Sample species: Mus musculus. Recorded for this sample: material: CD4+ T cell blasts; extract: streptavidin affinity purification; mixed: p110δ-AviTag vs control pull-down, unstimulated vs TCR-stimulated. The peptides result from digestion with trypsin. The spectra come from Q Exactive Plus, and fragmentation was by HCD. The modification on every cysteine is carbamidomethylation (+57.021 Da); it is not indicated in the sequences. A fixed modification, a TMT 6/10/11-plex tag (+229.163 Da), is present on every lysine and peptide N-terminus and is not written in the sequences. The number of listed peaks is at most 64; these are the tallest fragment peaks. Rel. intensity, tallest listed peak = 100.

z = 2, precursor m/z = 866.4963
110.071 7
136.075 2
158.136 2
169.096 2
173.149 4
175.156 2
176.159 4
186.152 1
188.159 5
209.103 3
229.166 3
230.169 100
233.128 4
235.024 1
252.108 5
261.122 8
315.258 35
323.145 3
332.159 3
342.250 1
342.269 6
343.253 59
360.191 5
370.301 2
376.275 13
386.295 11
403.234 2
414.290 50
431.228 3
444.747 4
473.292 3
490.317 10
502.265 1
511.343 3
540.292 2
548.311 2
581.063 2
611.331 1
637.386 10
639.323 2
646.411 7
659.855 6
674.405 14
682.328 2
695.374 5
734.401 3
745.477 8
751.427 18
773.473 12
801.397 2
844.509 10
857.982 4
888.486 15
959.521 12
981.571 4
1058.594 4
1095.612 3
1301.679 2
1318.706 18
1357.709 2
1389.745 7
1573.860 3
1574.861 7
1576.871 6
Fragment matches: 376.28 -> y1, 490.32 -> y2, 637.39 -> y3, 751.43 -> y4, 888.49 -> y5, 444.75 -> y5^2, 959.52 -> y6, 1058.59 -> y7, 611.33 -> y8^2, 1318.71 -> y9, 659.86 -> y9^2, 1389.75 -> y10, 695.37 -> y10^2, 343.25 -> b1, 414.29 -> b2, 511.34 -> b3, 674.41 -> b4, 773.47 -> b5, 844.51 -> b6, 981.57 -> b7, 1095.61 -> b8, 548.31 -> b8^2, 473.29 -> y2-17, 734.40 -> y4-17, 1301.68 -> y9-17, 315.26 -> a1, 386.30 -> a2, 646.41 -> a4, 745.48 -> a5, 857.98 -> parent-17^2, 169.10 -> int. AP, 209.10 -> int. AH, 233.13 -> int. PY-28, 252.11 -> int. HN, 261.12 -> int. PY, 323.15 -> int. AHN, 332.16 -> int. APY, 360.19 -> int. PYV, 431.23 -> int. APYV, 682.33 -> int. PYVAHN, 110.07 -> imm H, 136.08 -> imm Y, 230.17 -> tag ion
Match: IAPYVAHNFNK [99%]
Modifications: only the fixed ones
Theoretical neutral mass: 1730.9874 Da
Error: -5.4 ppm
Share of listed intensity explained: 89%
Bond coverage: 10 of 10